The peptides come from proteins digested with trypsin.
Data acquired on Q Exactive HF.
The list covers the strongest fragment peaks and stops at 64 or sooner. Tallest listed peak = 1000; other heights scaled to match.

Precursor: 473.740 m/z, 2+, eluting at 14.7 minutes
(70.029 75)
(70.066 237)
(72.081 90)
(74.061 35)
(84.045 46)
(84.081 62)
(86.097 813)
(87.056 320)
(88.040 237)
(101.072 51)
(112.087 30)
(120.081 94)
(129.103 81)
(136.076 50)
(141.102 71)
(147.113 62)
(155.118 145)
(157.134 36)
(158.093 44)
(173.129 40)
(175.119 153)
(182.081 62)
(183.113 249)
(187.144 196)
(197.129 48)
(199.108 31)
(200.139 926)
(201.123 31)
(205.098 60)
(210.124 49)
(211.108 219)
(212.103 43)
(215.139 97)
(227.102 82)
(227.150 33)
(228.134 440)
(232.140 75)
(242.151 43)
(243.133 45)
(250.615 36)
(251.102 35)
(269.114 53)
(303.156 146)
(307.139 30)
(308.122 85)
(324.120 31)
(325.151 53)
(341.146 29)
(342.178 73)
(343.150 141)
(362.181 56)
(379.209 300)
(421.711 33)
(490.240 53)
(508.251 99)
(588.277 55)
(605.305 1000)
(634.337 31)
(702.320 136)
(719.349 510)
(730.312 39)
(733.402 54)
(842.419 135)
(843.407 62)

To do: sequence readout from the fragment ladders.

The neutral mass of the precursor (m/z 473.740, 2+) is 945.465 Da.

Series: y; read from: C-terminus; start: water plus a proton (19.018):
y1 175.119: +156.101 = R
y2 232.140: +57.021 = G
y3 379.209: +147.069 = F
y4 508.251: +129.042 = E
y5 605.305: +97.054 = P
y6 719.349: +114.044 = N
Last y -> MH+ (whole peptide): 227.12 = a gap that could be A + R, or L/I + N, or Q + V

Series: b; read from: N-terminus; start: a proton (1.007):
b2 228.134: +227.127 = a gap that could be A + R, or L/I + N, or Q + V
b3 342.178: +114.044 = N

Combined: [227.127]NPEFGR. These steps give only the mass of each gap.

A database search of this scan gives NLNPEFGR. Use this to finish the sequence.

Gap 227.127 -> NL (227.127)
Whole peptide: calculated 945.467 Da, measured 945.465.

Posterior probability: 99%
Interpreted peaks: 605.305 (y5), 200.139 (a2), 86.097 (imm(L/I)), 719.349 (y6), 228.134 (b2), 87.056 (a1), 379.209 (y3), 70.066 (imm(P)), 211.108 (b2-NH3), 175.119 (y1), 303.156 (y5++), 702.320 (y6-NH3), 508.251 (y4), 120.081 (imm(F)), 227.102 (internal PE), 232.140 (y2), 342.178 (b3), 205.098 (internal FG), 362.181 (y3-NH3), 588.277 (y5-NH3), 325.151 (b3-NH3), 490.240 (y4-H2O), 210.124 (b2-H2O), 84.045 (imm(E-H2O)), 158.093 (y1-NH3), 212.103 (internal NP), 199.108 (internal PE-CO), 112.087 (imm(R-NH3)), 341.146 (internal NPE)